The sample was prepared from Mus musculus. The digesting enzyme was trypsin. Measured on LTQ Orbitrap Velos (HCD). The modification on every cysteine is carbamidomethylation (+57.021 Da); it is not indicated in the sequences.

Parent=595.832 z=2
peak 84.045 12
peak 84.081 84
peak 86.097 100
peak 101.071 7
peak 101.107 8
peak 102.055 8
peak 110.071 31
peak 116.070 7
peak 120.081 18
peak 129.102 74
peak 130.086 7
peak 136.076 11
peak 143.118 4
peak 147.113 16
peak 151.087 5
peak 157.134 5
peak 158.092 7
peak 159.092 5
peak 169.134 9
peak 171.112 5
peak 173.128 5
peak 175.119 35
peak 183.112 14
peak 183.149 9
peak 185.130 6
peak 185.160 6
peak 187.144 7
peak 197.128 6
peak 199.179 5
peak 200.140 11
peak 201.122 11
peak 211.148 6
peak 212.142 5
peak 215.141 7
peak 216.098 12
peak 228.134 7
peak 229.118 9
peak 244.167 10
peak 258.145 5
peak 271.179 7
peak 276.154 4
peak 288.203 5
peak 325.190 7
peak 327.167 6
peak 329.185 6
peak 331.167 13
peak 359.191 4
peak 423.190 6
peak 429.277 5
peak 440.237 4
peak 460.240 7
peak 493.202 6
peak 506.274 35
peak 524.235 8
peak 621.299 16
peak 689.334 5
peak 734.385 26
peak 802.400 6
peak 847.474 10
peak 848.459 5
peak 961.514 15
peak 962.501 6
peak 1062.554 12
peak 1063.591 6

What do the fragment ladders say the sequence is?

Precursor (2+) at m/z 595.832: neutral mass 1189.649 Da.

Start at 19.018 (water plus a proton) and follow the y series from the C-terminus:
y1 175.119: +156.101 = R
y2 288.203: +113.084 = L/I
y4 506.274: +218.071 = tentatively A + M(+15.99), or M + S, order unknown
y5 621.299: +115.025 = D
y6 734.385: +113.086 = L/I
y7 847.474: +113.089 = L/I
y8 961.514: +114.040 = N
y9 1062.554: +101.040 = T
The last y ion falls 128.10 short of MH+, which corresponds to K

Partial sequence: KTNLLD{218.071}LR. L = Leu or Ile.

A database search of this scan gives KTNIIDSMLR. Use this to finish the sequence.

SM accounts for the 218.071 gap (calc. 218.073).
Its calculated mass is 1189.649 Da, and the precursor gives 1189.649.

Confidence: 99%
Peaks accounted for: 175.119 [y1], 288.203 [y2], 506.274 [y4], 621.299 [y5], 734.385 [y6], 847.474 [y7], 961.514 [y8], 1062.554 [y9], 158.092 [y1-NH3], 271.179 [y2-NH3], 212.142 [b2-H2O], 327.167 [b3-NH3], 101.107 [a1], 84.081 [Imm-K-NH3], 86.097 [Imm-L/I]